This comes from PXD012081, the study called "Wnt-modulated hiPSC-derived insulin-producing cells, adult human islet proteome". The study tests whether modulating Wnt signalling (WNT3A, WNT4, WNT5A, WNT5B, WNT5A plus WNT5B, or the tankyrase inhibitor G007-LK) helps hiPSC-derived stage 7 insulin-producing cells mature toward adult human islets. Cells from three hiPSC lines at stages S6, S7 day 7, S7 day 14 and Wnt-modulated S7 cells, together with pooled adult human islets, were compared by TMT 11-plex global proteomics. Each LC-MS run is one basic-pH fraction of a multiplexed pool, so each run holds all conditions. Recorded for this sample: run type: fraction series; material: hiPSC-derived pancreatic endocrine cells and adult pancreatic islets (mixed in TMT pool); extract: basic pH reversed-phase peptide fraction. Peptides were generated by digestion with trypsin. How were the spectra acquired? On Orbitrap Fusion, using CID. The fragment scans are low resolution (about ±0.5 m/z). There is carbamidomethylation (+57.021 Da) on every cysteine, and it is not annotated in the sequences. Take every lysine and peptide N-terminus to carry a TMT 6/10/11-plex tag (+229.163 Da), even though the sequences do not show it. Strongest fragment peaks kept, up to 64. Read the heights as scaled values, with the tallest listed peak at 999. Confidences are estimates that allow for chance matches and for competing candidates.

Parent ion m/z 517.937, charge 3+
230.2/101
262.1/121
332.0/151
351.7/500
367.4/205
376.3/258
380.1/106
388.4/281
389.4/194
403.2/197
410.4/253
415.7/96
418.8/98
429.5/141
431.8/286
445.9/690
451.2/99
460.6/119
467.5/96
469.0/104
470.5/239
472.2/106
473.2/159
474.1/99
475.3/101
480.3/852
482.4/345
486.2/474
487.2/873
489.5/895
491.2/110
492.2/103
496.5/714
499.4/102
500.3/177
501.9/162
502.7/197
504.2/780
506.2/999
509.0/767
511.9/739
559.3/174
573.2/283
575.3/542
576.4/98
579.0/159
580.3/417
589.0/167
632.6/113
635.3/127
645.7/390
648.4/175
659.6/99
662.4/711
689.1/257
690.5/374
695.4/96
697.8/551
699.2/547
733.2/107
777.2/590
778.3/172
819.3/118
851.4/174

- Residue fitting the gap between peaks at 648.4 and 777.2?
  A difference of 128.8 is observed; it matches glutamate (E), residue mass 129.0.

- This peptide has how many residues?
  12 amino acid residues.

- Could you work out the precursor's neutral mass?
  Applying (m/z − 1.00728) × 3 yields 1550.789 Da.

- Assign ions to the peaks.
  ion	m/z
y2 +SR	262.1
y4 +NQ	504.2
y5 +A	575.3
y6 +S	662.4
y6^2	332.0
y7^2 +L	388.4
b4	648.4
b5 +E	777.2
b6^2 +L	445.9
b7^2 +S	489.5
b10^2 +ANQ	645.7
b3-H2O	559.3
b7-H2O^2	480.3
precursor-H2O^3	511.9
y5 13C	576.4
b5 13C	778.3

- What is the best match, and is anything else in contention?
  AFEAELSANQSR
Estimated confidence: almost certain, 98%
Not ruled out: -

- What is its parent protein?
  Spectrin alpha chain, non-erythrocytic 1 (SPTAN1, Q13813), residues 616 to 627.

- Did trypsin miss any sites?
  No missed cleavages.

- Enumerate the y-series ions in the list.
  y2, y4, y5, y6 and y7.

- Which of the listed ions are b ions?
  b4, b5, b6, b7 and b10.